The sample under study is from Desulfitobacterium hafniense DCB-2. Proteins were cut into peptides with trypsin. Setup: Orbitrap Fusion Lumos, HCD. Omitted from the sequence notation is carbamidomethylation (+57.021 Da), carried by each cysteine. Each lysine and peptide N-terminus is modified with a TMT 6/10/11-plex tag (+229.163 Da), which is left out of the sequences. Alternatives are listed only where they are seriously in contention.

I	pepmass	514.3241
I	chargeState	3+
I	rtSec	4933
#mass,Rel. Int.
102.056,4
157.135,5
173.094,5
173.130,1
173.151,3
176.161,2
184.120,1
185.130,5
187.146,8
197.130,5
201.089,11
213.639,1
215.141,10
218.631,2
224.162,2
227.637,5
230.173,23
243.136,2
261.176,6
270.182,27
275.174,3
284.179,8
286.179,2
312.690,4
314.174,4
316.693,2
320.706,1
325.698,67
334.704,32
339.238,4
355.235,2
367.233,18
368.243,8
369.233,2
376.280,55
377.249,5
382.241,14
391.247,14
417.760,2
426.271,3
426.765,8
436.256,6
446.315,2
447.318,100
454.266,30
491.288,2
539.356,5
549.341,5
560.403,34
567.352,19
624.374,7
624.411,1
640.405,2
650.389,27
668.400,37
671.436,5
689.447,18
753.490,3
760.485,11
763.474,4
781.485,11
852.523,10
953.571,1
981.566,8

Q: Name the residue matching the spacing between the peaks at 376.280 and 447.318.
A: That is a gap of 71.038, so it matches alanine (A) (residue mass 71.037).

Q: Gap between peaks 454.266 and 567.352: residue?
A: The gap equals 113.086 and corresponds to leucine or isoleucine (L/I), which has a residue mass of 113.084.

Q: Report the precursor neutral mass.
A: 1539.950 Da, the result of (m/z minus 1.00728) times 3.

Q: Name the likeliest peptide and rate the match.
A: HSITLAELAK, 99%

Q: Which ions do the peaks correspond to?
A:
E immonium 102.056
internal LA-CO 157.135
internal AE-CO 173.094
b1++ 184.120
internal LA 185.130
internal IT-CO 187.146
internal IT-H2O 197.130
internal AE 201.089
internal IT 215.141
b2-H2O++ 218.631
y2++ 224.162
b2++ 227.637
cleaved tag 230.173
internal EL 243.136
b3-H2O++ 275.174
b3++ 284.179
internal TLA 286.179
internal LAE 314.174
b4-H2O++ 325.698
b4++ 334.704
a1 339.238
b1 367.233
y1 376.280
b5-H2O++ 382.241
b5++ 391.247
b6-H2O++ 417.760
a2 426.271
b6++ 426.765
b2-H2O 436.256
y2 447.318
b2 454.266
b7++ 491.288
a3 539.356
b3-H2O 549.341
y3 560.403
b3 567.352
a4 640.405
b4-H2O 650.389
b4 668.400
y4-H2O 671.436
y4 689.447
a5 753.490
y5 760.485
b5-H2O 763.474
b5 781.485
b6 852.523
a7 953.571
b7 981.566